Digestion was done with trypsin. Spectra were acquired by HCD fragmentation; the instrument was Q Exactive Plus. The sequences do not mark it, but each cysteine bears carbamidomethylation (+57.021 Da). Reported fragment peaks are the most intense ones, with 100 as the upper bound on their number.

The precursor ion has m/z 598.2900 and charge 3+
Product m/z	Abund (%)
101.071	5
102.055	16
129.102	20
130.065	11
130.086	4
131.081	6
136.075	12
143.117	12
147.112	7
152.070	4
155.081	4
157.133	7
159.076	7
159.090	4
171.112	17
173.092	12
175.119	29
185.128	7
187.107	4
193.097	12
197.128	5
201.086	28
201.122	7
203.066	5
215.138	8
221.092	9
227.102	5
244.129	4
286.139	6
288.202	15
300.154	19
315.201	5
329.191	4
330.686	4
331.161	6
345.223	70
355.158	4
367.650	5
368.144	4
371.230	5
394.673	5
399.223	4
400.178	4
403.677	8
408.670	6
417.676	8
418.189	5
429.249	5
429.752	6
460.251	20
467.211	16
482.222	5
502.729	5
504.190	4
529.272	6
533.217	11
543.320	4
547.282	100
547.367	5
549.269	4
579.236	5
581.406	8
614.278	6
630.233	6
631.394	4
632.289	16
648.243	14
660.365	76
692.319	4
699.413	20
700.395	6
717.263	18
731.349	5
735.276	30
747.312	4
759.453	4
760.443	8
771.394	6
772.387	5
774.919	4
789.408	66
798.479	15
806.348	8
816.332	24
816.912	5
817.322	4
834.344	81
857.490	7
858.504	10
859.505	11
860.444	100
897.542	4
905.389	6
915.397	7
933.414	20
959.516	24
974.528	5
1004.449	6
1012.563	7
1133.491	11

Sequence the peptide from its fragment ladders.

The neutral mass is 1791.848 Da for the 3+ precursor at m/z 598.2900.

The y ladder begins at 19.018 (water plus a proton) and is read from the C-terminus:
y1 175.119: +156.101 = R
y2 288.202: +113.083 = L/I
y3 345.223: +57.021 = G
y4 460.251: +115.028 = D
y5 547.282: +87.031 = S
y6 660.365: +113.083 = L/I
y7 789.408: +129.043 = E
y8 860.444: +71.036 = A
y9 959.516: +99.072 = V
Step from the last y ion to MH+: 833.34 = an unassigned stretch

b series from the N-terminal end, starting value H+ (1.007):
b2 203.066: +202.059 = a mass that would fit A + M, or D + S
b3 331.161: +128.095 = K
b4 418.189: +87.028 = S
b5 533.217: +115.028 = D
b6 648.243: +115.026 = D
b7 735.276: +87.033 = S
b8 834.344: +99.068 = V
b9 933.414: +99.070 = V
b10 1004.449: +71.035 = A
b11 1133.491: +129.042 = E

These steps get as far as <gap 202.059>KSDDSVVAELSDGLR, leaving the gaps open. Mass does not tell L from I, so L stands for either.

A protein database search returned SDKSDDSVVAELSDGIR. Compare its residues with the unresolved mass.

- SD: calculated 202.059, observed 202.059
The whole peptide comes to 1791.849 Da, against 1791.848 measured.

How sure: 99%
Explained peaks:
  102.055 imm. E
  143.117 VA-CO internal
  171.112 VA internal
  175.119 y1
  187.107 SV internal
  201.086 b4-NH3(2+)
  201.122 LS internal
  203.066 b2
  244.129 DK internal
  286.139 DGI internal
  288.202 y2
  330.686 y6(2+)
  331.161 b3
  345.223 y3
  368.144 b7(2+)
  400.178 b4-H2O
  408.670 b8-H2O(2+)
  417.676 b8(2+)
  418.189 b4
  460.251 y4
  467.211 b9(2+)
  502.729 b10(2+)
  529.272 y5-H2O
  533.217 b5
  547.282 y5
  630.233 b6-H2O
  648.243 b6
  660.365 y6
  717.263 b7-H2O
  735.276 b7
  771.394 y7-H2O
  772.387 y7-NH3
  789.408 y7
  806.348 a8
  816.332 b8-H2O
  817.322 b8-NH3
  834.344 b8
  860.444 y8
  915.397 b9-H2O
  933.414 b9
  959.516 y9
  1004.449 b10
  1133.491 b11
Probable co-eluting peptide: LADVVGVTLGPR (2+), giving b2 185.128, b3 300.154, y3 329.191, b4 399.223, y5 543.320, y7 699.413, y8 798.479